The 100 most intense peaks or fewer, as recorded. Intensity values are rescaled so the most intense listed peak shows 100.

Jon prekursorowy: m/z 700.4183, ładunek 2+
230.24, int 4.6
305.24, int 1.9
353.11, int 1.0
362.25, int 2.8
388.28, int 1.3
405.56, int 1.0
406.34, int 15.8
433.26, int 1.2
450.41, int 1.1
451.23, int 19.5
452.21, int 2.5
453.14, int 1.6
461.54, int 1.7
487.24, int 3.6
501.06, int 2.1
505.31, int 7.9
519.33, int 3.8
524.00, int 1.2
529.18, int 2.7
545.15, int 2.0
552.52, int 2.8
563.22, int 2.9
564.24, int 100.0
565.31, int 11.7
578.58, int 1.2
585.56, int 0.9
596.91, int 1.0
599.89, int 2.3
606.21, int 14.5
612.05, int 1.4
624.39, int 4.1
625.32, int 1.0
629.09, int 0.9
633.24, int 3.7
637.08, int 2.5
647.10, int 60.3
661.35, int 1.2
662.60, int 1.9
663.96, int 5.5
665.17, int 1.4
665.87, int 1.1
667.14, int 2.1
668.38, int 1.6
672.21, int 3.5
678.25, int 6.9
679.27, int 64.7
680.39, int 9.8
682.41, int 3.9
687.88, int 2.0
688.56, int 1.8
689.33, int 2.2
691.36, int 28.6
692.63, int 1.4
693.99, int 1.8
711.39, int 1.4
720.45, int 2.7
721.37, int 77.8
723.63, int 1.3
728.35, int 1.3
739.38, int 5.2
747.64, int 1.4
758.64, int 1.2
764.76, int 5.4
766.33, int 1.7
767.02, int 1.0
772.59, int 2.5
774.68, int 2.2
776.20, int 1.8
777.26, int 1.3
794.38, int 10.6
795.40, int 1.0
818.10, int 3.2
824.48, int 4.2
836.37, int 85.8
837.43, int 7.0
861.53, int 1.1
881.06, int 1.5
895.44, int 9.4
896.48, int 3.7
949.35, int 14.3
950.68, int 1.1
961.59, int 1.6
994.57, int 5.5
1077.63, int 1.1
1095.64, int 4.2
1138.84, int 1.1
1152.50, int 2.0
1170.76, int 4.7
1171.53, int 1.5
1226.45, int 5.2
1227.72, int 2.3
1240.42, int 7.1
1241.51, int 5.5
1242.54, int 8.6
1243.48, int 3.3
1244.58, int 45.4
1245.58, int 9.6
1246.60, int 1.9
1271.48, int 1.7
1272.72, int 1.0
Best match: [+304.2071]-TLSDDIK[+304.2071] [firm]
Calculated mass: 1398.8215 Da
Precursor error: +0.4 ppm
Share of listed intensity explained: 59%
Bonds covered: 6 of 6
Protein match: Arginyl-tRNA--protein transferase 1 (ATE1, O95260)
Residues: 142-148
Measured neutral mass: 1398.822 Da
Peak assignments:
  564.24 y2
  836.37 b5
  721.37 b4
  679.27 y3
  691.36 precursor-H2O++
  451.23 y1
  406.34 b1
  606.21 b3
  949.35 b6
  565.31 y2 13C
  794.38 y4
  680.39 y3 13C
  837.43 b5 13C
  994.57 y6
  519.33 b2
  452.21 y1 13C
  795.40 y4 13C

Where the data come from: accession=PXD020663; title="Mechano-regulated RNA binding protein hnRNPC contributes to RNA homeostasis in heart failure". The sample was sourced from Homo sapiens. Digest: trypsin. Data were collected with CID fragmentation on Orbitrap Fusion Lumos. Low-resolution MS/MS; allow 0.5 m/z on fragment masses.